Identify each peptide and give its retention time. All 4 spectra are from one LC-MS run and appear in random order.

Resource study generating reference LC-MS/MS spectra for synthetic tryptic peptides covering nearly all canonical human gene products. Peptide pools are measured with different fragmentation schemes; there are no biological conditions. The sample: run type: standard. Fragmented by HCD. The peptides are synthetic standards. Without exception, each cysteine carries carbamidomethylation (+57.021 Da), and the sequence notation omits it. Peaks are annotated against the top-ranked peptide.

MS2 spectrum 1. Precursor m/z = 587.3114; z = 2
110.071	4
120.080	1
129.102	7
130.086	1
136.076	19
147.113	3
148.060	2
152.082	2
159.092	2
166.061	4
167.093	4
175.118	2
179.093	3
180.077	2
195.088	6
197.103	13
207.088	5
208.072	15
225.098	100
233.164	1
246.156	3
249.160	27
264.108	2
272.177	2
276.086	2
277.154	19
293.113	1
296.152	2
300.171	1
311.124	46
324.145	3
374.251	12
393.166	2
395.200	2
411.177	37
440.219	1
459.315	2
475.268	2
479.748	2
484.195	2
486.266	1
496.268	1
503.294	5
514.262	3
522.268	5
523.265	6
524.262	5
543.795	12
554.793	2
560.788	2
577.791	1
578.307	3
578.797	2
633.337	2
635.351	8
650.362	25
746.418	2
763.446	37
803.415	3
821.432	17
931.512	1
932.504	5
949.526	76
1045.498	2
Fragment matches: 110.071 [H immonium]; 120.080 [F immonium]; 129.102 [y_1-H2O]; 130.086 [y_1-NH3]; 147.113 [y_1]; 159.092 [W immonium]; 197.103 [a_2]; 207.088 [b_2-H2O]; 225.098 [b_2]; 272.177 [internal WI-CO]; 296.152 [internal HW-CO]; 300.171 [internal WI]; 324.145 [internal HW]; 374.251 [y_3]; 393.166 [b_3-H2O]; 411.177 [b_3]; 475.268 [y_7^2]; 486.266 [y_4-NH3]; 496.268 [a_4]; 503.294 [y_4]; 514.262 [b_8^2]; 524.262 [b_4]; 543.795 [y_8^2]; 578.307 [precursor-H2O^2]; 578.797 [precursor-NH3^2]; 633.337 [y_5-NH3]; 650.362 [y_5]; 746.418 [y_6-NH3]; 763.446 [y_6]; 931.512 [y_7-H2O]; 932.504 [y_7-NH3]; 949.526 [y_7]
Likeliest peptide: SHWIFEARK (prob. 99%)
Elution time: 26.5 minutes

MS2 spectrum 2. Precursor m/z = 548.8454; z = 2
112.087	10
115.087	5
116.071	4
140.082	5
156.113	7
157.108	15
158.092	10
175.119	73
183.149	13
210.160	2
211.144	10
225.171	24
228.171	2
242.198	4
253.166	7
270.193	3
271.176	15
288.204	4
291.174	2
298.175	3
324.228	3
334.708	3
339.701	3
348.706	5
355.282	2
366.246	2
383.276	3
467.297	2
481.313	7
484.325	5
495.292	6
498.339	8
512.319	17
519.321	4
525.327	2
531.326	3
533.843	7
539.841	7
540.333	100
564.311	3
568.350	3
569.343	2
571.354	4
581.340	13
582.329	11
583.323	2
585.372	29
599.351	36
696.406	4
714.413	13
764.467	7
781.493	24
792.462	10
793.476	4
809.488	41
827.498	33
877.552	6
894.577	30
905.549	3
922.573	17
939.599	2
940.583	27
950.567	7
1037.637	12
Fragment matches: 112.087 [R-NH3 immonium]; 157.108 [y_1-H2O]; 158.092 [y_1-NH3]; 175.119 [y_1]; 183.149 [internal PL-CO]; 211.144 [internal PL]; 242.198 [a_2]; 253.166 [b_2-NH3]; 270.193 [b_2]; 271.176 [y_2-NH3]; 288.204 [y_2]; 291.174 [b_5-H2O^2]; 298.175 [internal SPL]; 324.228 [internal PLL]; 339.701 [b_6-H2O^2]; 348.706 [b_6^2]; 355.282 [a_3]; 383.276 [b_3]; 481.313 [y_4-NH3]; 484.325 [a_4]; 495.292 [b_4-NH3]; 498.339 [y_4]; 512.319 [b_4]; 539.841 [precursor-H2O^2]; 540.333 [precursor-NH3^2]; 568.350 [y_5-NH3]; 571.354 [a_5]; 581.340 [b_5-H2O]; 582.329 [b_5-NH3]; 585.372 [y_5]; 599.351 [b_5]; 696.406 [b_6]; 714.413 [y_6]; 781.493 [a_7]; 792.462 [b_7-NH3]; 809.488 [b_7]; 827.498 [y_7]; 894.577 [a_8]; 905.549 [b_8-NH3]; 922.573 [b_8]; 940.583 [y_8]
Likeliest peptide: RILESPLLR (prob. 99%)
Elution time: 33.9 minutes

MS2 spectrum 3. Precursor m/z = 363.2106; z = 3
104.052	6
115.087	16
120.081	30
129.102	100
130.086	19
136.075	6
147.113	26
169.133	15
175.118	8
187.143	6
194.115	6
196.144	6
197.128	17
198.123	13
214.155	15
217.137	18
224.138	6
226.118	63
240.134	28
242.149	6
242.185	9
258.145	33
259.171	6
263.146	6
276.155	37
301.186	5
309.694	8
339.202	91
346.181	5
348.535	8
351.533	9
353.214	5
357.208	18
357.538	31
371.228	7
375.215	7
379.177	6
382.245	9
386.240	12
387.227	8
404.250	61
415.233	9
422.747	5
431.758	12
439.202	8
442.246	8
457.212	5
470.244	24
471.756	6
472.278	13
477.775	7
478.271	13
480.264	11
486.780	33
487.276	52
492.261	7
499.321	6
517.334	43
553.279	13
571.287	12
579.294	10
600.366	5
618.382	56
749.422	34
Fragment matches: 104.052 [M immonium]; 129.102 [y_1-H2O]; 130.086 [y_1-NH3]; 147.113 [y_1]; 194.115 [y_3-NH3^2]; 198.123 [a_2]; 214.155 [internal QL-CO]; 226.118 [b_2]; 242.149 [internal QL]; 242.185 [internal LK]; 258.145 [y_2-H2O]; 259.171 [y_4^2]; 276.155 [y_2]; 309.694 [y_5^2]; 339.202 [b_3]; 346.181 [internal LMT]; 357.208 [precursor-H2O^3]; 357.538 [precursor-NH3^3]; 371.228 [internal LKE]; 375.215 [y_6^2]; 386.240 [y_3-H2O]; 387.227 [y_3-NH3]; 404.250 [y_3]; 422.747 [y_7-H2O^2]; 431.758 [y_7^2]; 442.246 [a_4]; 470.244 [b_4]; 472.278 [internal TLKE]; 486.780 [y_8-H2O^2]; 487.276 [y_8-NH3^2]; 499.321 [y_4-H2O]; 517.334 [y_4]; 553.279 [b_5-H2O]; 571.287 [b_5]; 600.366 [y_5-H2O]; 618.382 [y_5]; 749.422 [y_6]
Likeliest peptide: PQLMTLKEK (prob. 99%)
Elution time: 25.2 minutes

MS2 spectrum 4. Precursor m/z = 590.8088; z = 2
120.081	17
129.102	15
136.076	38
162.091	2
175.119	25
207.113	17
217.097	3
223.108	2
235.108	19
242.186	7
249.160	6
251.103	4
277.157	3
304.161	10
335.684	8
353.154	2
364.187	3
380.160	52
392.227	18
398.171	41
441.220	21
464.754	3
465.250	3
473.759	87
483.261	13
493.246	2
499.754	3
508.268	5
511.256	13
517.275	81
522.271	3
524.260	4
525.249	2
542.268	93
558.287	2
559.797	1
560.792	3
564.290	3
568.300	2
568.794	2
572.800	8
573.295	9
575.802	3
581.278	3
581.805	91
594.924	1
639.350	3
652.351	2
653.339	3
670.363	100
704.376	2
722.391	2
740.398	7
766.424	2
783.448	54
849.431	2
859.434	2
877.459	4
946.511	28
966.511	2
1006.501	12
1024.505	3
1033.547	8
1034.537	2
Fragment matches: 120.081 [F immonium]; 136.076 [Y immonium]; 175.119 [y_1]; 207.113 [a_2]; 217.097 [b_2-H2O]; 223.108 [internal SY-CO]; 235.108 [b_2]; 242.186 [internal LK]; 249.160 [internal YL-CO]; 251.103 [internal SY]; 277.157 [internal YL]; 304.161 [y_2]; 335.684 [y_5^2]; 364.187 [internal SYL]; 380.160 [b_3-H2O]; 392.227 [y_6^2]; 398.171 [b_3]; 441.220 [y_3]; 464.754 [y_7-H2O^2]; 465.250 [y_7-NH3^2]; 473.759 [y_7^2]; 483.261 [a_4]; 493.246 [b_4-H2O]; 508.268 [y_8-H2O^2]; 511.256 [b_4]; 517.275 [y_8^2]; 524.260 [y_4-H2O]; 542.268 [y_4]; 581.805 [precursor-H2O^2]; 639.350 [b_5]; 652.351 [y_5-H2O]; 653.339 [y_5-NH3]; 670.363 [y_5]; 722.391 [b_6-H2O]; 740.398 [b_6]; 766.424 [y_6-NH3]; 783.448 [y_6]; 877.459 [b_7]; 946.511 [y_7]; 1006.501 [b_8]; 1033.547 [y_8]
Likeliest peptide: FSYLKTHER (prob. 99%)
Elution time: 18.3 minutes